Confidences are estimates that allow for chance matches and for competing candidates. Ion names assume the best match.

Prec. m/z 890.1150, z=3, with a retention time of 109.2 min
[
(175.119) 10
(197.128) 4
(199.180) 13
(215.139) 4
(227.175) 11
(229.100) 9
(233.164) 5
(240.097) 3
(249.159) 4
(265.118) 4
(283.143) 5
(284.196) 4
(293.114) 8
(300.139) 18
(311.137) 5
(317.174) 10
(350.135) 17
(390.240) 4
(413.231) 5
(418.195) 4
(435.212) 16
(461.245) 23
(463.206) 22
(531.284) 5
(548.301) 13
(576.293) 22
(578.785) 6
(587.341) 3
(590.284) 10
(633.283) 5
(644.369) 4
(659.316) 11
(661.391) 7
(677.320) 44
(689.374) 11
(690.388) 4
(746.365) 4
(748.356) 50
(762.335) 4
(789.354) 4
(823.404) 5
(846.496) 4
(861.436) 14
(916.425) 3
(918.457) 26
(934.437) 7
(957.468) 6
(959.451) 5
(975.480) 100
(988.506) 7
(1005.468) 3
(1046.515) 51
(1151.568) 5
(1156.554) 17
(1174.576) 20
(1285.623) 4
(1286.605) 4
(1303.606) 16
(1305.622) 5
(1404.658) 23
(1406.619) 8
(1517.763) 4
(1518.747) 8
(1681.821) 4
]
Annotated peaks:
975.480 y10
1046.515 y11
748.356 y7
677.320 y6
918.457 y9
461.245 y4
1404.658 y14
576.293 b5
1174.576 y12
350.135 internal YEG
1156.554 y12-H2O
1303.606 y13
861.436 y8
548.301 a5
199.180 a2
227.175 b2
659.316 y6-H2O
689.374 b6
590.284 y5
175.119 y1
229.100 internal PM
293.114 internal YE
988.506 b9
661.391 a6
578.785 y12-H2O^2+
957.468 y10-H2O
1151.568 b10
1517.763 y15
265.118 internal YE-CO
197.128 internal LT-H2O
1285.623 y13-H2O
1286.605 y13-NH3
215.139 internal LT
390.240 b3
Top candidate: LLYEGIPMAYLTEQAGGLASEGTQR (confidence 99%)
Modified residues: none
Molecular formula: C117H186N30O39S
Monoisotopic mass: 2667.3214 Da
Error: +0.7 ppm
Share of listed intensity explained: 76%
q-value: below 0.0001
Order not shown by the fragments: E4-G5, P7-A9, G22-Q24

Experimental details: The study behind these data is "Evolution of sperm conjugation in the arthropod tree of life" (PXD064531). Conditions of this sample: organism: Cuerna striata; material: spermatostyles (pooled from several males); extract: SDS-PAGE gel slice, in-gel tryptic digest; fraction: gel slice 4. Protein cleavage by trypsin. Analysis was carried out on Orbitrap Fusion Lumos.